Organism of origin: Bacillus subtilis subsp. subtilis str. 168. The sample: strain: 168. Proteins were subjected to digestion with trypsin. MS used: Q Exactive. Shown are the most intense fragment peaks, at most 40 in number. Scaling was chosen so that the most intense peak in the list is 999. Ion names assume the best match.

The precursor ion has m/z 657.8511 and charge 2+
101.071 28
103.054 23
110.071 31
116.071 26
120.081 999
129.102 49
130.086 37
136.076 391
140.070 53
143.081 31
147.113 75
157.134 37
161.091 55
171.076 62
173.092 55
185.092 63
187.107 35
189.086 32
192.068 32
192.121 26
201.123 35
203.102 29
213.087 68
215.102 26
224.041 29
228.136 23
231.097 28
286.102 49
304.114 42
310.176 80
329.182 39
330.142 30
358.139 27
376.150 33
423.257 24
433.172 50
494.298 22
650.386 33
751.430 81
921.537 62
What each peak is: y1-H2O 129.102, y1-NH3 130.086, immonium Y 136.076, y1 147.113, a2 203.102, b2-H2O 213.087, internal GVA 228.136, b2 231.097, y2 310.176, internal GLTG 329.182, b3-H2O 376.150, y3 423.257, b4-H2O 433.172, y4 494.298, y6 650.386, y7 751.430, y9 921.537
Match: ETYGLTGVAIYK
How sure: 99%
Modifications: none
Molecular formula: C61H95N13O19
Calculated monoisotopic mass: 1313.6867 Da
Precursor error: +0.7 ppm
Intensity explained: 38%
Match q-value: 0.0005
From protein: Putative rRNA methyltransferase YlbH (ylbH, O34331)
Protein positions: 170-181
Organism: Bacillus subtilis
Measured neutral mass: 1313.688 Da
Order taken from the database: E1-T2, G4-L5, G7-V8